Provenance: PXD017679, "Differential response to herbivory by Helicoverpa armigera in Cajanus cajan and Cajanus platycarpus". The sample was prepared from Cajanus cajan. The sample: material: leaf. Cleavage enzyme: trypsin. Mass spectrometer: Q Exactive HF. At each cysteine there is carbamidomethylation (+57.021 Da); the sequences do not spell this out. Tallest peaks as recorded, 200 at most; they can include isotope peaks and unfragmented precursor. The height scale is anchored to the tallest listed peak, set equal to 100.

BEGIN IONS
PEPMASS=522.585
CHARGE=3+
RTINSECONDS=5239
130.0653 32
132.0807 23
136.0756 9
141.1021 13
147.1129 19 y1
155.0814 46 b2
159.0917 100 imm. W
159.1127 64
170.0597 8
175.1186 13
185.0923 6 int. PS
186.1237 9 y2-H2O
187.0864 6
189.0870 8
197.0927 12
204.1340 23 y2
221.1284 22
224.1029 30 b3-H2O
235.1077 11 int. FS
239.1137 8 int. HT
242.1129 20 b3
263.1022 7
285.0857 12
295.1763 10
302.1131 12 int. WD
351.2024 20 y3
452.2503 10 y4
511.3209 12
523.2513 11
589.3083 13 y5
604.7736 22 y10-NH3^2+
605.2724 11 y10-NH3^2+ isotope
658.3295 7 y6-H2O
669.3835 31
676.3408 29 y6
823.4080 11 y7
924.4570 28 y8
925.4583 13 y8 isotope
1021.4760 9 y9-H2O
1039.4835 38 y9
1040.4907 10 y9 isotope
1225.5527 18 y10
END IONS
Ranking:
1) GPSVWDTFSHTFGK 0.99
PTMs: none
Formula: C73H100N18O21
Explained intensity: 64%
Cleavages seen: 12 of 13
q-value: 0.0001
Protein: Beta-glucosidase 6 (KK1_020647, A0A151UAQ5)
Precursor neutral mass: 1564.733 Da
Order not fixed by the main ion series: G1-P2